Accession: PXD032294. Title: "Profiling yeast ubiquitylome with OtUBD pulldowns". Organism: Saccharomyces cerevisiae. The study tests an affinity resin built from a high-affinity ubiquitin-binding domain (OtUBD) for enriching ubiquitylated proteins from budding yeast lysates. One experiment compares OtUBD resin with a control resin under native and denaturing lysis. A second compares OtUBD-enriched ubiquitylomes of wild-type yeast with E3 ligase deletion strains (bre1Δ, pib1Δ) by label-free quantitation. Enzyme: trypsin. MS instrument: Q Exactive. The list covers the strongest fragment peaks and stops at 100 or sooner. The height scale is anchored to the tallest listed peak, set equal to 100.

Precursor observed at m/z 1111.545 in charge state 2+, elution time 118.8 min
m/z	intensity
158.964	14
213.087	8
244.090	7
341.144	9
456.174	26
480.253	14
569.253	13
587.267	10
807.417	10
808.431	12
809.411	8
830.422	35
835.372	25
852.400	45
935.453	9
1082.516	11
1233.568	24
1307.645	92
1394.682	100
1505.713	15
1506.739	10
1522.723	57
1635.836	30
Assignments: 480.253 = y4 | 807.417 = y7 | 935.453 = y8 | 1307.645 = y11 | 1394.682 = y12 | 1522.723 = y13 | 1635.836 = y14 | 587.267 = b5 | 1505.713 = y13-NH3 | 809.411 = y14-H2O²⁺ | 213.087 = b2-H2O | 341.144 = b3-H2O | 456.174 = b4-H2O | 569.253 = b5-H2O | 244.090 = internal QD
Peptide: ETQDLLQSPQFQQAQTFGR
Conf.: probable
Modifications: none; Theoretical neutral mass: 2221.0764 Da; Backbone bonds with an ion: 7 of 18; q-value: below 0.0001; Protein: Phospholipid-transporting ATPase DNF1 (DNF1, P32660); Organism: Saccharomyces cerevisiae